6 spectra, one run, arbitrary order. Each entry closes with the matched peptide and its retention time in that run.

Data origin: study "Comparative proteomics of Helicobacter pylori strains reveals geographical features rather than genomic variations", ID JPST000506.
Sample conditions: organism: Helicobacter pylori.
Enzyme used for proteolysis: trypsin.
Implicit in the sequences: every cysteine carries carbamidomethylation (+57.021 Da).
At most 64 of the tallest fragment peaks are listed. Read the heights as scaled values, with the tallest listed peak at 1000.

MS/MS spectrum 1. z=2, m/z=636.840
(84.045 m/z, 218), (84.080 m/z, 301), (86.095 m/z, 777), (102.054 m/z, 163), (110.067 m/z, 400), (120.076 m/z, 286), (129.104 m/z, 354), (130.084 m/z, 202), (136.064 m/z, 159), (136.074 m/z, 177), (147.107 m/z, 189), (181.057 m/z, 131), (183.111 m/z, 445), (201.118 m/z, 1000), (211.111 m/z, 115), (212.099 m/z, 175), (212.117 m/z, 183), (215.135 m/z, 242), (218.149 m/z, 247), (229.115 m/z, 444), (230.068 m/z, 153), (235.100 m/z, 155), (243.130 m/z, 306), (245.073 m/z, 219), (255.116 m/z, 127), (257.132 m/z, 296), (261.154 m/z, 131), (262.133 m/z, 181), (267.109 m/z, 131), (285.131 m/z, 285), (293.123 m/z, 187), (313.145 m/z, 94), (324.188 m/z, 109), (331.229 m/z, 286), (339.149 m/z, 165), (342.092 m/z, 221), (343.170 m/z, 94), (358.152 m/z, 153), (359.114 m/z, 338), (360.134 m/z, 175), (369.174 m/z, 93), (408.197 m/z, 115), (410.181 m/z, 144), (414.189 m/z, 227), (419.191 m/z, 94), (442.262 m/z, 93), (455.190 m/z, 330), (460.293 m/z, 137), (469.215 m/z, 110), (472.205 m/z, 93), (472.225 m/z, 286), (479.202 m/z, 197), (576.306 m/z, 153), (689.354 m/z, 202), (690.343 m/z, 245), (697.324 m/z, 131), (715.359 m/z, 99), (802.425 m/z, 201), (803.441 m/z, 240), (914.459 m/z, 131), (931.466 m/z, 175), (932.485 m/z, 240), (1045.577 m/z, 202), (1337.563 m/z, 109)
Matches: {"EVLEINDELAK": "99%"}
Fragment ions: 84.045 Imm-E-H2O; 84.080 Imm-K-NH3; 86.095 Imm-L/I; 102.054 a1; 130.084 y1-NH3; 201.118 a2; 211.111 b2-H2O; 218.149 y2; 229.115 b2; 324.188 b3-H2O; 331.229 y3; 359.114 int NDE; 442.262 y4-H2O; 689.354 y6; 802.425 y7; 914.459 y8-NH3; 931.466 y8
Recorded at 37.1 min

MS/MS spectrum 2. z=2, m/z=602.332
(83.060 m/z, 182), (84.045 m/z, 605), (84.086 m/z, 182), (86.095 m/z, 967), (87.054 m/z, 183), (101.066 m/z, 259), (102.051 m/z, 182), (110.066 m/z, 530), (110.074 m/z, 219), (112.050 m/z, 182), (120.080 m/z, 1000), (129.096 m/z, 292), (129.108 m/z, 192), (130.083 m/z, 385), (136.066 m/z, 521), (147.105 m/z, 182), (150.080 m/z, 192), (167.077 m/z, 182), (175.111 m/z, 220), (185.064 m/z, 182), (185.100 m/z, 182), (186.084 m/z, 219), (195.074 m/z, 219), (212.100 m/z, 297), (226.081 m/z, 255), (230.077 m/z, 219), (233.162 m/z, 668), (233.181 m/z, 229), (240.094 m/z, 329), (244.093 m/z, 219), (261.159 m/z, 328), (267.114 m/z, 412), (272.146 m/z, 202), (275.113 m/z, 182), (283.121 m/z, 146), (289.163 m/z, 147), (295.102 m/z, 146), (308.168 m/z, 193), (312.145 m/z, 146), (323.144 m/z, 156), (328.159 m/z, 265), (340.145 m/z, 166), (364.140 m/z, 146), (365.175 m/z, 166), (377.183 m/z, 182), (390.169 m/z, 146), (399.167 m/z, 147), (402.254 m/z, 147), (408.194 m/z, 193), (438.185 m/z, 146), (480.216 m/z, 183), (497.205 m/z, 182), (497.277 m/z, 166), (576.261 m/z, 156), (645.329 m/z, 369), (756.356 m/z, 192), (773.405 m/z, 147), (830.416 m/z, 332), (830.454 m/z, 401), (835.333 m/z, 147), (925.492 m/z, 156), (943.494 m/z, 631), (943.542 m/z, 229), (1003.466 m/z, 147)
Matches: {"FILGQNELNR": "99%"}
Fragment ions: 84.045 Imm-E-H2O; 86.095 Imm-L/I; 120.080 Imm-F; 233.162 a2; 261.159 b2; 289.163 y2; 402.254 y3; 645.329 y5; 756.356 y6-NH3; 773.405 y6; 830.416 y7; 925.492 y8-H2O; 943.494 y8
Recorded at 36.3 min

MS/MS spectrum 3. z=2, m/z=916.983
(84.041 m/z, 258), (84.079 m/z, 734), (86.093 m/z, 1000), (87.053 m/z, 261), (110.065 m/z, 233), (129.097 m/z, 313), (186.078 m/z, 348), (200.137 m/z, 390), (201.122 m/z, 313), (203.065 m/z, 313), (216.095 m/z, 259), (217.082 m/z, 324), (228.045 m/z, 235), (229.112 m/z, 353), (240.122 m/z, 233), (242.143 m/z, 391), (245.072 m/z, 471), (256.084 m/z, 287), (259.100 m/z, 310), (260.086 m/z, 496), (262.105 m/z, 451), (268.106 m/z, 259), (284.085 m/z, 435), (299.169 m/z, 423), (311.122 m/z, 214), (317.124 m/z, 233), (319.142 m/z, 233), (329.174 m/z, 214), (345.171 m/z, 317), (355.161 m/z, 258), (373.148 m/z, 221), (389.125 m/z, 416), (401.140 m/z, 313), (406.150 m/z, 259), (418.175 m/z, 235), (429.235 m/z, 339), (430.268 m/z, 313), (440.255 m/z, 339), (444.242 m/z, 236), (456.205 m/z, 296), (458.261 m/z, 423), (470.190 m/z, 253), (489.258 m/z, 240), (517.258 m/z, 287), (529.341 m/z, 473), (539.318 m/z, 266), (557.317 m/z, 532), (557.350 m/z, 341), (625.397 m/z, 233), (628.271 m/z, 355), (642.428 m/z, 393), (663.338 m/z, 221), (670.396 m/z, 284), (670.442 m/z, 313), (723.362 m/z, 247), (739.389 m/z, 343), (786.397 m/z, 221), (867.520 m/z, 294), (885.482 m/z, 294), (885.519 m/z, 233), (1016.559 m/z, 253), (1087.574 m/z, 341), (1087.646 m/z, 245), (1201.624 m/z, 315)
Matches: {"KTDIVIQSMANILSGNE": "99%"}
Fragment ions: 245.072 y2-NH3; 262.105 y2; 345.171 b3; 389.125 y4-NH3; 406.150 y4; 430.268 a4; 440.255 b4-H2O; 458.261 b4; 539.318 b5-H2O; 885.519 b8; 1016.559 b9; 1087.574 b10; 1201.624 b11
Recorded at 57.8 min

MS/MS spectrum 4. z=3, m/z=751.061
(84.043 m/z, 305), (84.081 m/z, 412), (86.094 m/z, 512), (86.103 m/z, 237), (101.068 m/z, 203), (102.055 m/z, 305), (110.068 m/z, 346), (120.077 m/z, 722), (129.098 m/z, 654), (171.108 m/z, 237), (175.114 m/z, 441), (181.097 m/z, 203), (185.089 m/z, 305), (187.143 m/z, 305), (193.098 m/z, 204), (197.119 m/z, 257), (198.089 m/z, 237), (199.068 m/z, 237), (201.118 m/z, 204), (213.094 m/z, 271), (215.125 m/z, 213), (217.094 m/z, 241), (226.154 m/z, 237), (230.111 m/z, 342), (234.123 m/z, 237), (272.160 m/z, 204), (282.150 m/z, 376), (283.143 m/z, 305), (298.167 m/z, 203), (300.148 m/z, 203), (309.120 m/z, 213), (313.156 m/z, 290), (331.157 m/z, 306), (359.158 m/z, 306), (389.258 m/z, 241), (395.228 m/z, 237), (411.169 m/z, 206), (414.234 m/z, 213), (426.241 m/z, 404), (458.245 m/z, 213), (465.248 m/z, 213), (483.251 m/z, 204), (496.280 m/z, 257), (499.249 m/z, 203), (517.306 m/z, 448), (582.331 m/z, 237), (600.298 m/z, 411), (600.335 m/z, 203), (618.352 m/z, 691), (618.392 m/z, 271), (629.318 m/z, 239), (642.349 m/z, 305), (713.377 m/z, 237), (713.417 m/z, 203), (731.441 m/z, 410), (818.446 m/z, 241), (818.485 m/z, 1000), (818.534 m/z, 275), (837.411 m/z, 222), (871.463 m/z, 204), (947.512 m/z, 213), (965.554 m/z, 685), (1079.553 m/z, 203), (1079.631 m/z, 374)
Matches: {"DGKPTTITGAETNFSLTQTLR": "99%"}
Fragment ions: 84.043 Imm-E-H2O; 84.081 Imm-K-NH3; 86.094 Imm-L/I; 102.055 Imm-E; 272.160 int ITG; 283.143 b3-H2O; 359.158 int TGAE; 389.258 y3; 499.249 b5; 517.306 y4; 600.298 b6; 600.335 y5-H2O; 618.352 y5; 713.377 b7; 713.417 y6-H2O; 731.441 y6; 818.485 y7; 871.463 b9; 965.554 y8
Recorded at 42.5 min

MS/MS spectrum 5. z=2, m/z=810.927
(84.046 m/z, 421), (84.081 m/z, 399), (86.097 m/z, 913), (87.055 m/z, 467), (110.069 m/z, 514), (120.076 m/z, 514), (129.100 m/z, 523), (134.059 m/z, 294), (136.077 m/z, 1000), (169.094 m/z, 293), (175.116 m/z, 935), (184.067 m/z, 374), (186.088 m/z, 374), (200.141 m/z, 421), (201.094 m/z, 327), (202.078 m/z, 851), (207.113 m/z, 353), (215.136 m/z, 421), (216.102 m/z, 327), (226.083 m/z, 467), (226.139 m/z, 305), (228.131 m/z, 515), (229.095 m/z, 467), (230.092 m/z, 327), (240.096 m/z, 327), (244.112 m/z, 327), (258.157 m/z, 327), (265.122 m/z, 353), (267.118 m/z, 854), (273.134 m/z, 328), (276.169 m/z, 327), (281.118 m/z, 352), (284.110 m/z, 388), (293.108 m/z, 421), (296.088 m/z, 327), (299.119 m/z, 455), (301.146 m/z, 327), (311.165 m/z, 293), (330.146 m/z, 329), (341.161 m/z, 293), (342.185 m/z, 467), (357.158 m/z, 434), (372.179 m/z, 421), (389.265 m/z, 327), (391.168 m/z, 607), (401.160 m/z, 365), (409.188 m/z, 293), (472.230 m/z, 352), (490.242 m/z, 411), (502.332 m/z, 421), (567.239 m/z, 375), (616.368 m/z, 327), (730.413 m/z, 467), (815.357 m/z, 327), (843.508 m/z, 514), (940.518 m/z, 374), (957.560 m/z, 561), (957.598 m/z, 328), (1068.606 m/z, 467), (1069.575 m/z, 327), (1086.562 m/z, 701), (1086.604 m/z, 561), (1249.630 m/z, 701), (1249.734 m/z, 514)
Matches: {"VSNAYENLNNLLTR": "99%"}
Fragment ions: 86.097 Imm-L/I; 87.055 Imm-N; 136.077 Imm-Y; 169.094 b2-H2O; 175.116 y1; 258.157 y2-H2O; 276.169 y2; 301.146 b3; 372.179 b4; 502.332 y4; 616.368 y5; 730.413 y6; 843.508 y7; 940.518 y8-NH3; 957.560 y8; 1069.575 y9-NH3; 1086.604 y9; 1249.630 y10
Recorded at 45.9 min

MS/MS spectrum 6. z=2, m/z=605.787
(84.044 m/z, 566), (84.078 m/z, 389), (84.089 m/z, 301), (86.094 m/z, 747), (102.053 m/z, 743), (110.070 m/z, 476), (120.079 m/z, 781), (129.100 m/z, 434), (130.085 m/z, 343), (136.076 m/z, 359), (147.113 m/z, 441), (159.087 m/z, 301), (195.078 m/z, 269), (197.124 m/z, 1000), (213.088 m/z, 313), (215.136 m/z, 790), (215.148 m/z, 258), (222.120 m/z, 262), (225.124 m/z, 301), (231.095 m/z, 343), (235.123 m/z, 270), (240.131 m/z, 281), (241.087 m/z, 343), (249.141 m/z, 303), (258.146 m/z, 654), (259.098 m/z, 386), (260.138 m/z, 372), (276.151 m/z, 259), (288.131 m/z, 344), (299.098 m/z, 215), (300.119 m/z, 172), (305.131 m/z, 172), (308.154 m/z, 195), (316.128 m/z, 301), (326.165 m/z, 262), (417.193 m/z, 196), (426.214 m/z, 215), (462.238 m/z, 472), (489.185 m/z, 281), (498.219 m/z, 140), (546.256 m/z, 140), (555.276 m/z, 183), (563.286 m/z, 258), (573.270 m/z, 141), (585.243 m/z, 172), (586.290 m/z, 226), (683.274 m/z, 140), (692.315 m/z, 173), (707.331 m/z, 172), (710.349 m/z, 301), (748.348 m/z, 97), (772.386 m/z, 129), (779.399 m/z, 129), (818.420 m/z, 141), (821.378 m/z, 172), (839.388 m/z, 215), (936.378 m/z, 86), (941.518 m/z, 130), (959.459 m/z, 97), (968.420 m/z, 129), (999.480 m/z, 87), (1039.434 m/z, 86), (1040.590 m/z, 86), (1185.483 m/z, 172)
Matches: {"ELEEFTWEK": "99%"}
Fragment ions: 84.044 Imm-E-H2O; 86.094 Imm-L/I; 120.079 Imm-F; 129.100 y1-H2O; 130.085 y1-NH3; 147.113 y1; 215.136 a2; 225.124 b2-H2O; 258.146 y2-H2O; 276.151 y2; 462.238 y3; 546.256 y4-NH3; 563.286 y4; 710.349 y5; 821.378 y6-H2O; 839.388 y6; 968.420 y7
Recorded at 40.4 min